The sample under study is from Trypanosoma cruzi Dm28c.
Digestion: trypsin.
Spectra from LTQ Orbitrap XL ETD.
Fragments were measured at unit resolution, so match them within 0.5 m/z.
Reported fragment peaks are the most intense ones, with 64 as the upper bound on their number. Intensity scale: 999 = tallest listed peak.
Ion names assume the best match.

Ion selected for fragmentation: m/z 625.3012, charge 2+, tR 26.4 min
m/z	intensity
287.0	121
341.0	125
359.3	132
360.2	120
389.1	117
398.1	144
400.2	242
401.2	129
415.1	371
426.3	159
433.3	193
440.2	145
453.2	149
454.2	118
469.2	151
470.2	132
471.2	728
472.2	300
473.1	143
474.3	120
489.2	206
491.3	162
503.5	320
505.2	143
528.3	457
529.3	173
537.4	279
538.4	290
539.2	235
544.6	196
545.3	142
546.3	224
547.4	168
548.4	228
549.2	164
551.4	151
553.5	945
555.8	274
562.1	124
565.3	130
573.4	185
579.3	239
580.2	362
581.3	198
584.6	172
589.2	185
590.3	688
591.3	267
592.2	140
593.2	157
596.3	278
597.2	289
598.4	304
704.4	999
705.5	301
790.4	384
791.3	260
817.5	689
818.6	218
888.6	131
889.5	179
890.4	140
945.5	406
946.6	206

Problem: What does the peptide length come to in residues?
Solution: The peptide has 12 residues.

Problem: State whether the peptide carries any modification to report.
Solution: Yes, the peptide has carbamidomethylation on C3.

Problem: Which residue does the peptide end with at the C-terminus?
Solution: Arginine [R].

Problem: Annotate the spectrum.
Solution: 389.1 = y3, 503.5 = y4, 590.3 = y5, 704.4 = y6, 817.5 = y7, 888.6 = y8, 945.5 = y9, 553.5 = y10(2+), 433.3 = b5, 546.3 = b6, 287.0 = b3-H2O, 415.1 = b5-H2O, 528.3 = b6-H2O, 529.3 = b6-H2O isotope, 591.3 = y5 isotope, 705.5 = y6 isotope, 818.6 = y7 isotope, 946.6 = y9 isotope

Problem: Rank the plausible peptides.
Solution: GSC(+57.02)GALNSNTIR
Estimated confidence: high
Other candidates: none close

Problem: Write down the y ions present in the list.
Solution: y3, y4, y5, y6, y7, y8, y9 and y10.

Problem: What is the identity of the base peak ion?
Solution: m/z 704.4 is assigned as y6, that is, the last 6 residues (NSNTIR), charge 1+.

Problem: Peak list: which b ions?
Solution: b5 and b6.